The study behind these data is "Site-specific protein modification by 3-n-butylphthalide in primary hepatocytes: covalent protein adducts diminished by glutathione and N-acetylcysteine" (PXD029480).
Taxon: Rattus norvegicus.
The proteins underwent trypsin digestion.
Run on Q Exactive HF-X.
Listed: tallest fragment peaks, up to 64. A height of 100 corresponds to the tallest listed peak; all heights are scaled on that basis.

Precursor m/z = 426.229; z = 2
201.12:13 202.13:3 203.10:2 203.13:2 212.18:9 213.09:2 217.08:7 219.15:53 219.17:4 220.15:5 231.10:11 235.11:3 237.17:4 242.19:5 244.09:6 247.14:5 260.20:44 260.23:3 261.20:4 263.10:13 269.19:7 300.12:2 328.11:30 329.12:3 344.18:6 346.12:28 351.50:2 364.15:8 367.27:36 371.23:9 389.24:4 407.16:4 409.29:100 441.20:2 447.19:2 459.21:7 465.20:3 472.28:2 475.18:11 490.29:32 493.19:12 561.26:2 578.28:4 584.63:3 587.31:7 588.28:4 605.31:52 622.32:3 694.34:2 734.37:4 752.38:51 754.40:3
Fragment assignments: a2 219.15, y5 605.31, y6 752.38, y2 260.20, y4 490.29, int. FD 263.10, int. FDTE 493.19, y3-H2O 371.23, int. FDT 364.15, int. DT 217.08, y5-H2O 587.31, int. DTEL 459.21, int. TEL 344.18, b2 247.14, y3 389.24, y6-H2O 734.37, y5-NH3 588.28, y4-H2O 472.28
Best hit: VFDTELK
Estimated probability: 99%
Modifications: none
Elemental formula: C39H62N8O13
Monoisotopic mass: 850.4436 Da
Matched intensity: 50%
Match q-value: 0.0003
Observed mass: 850.443 Da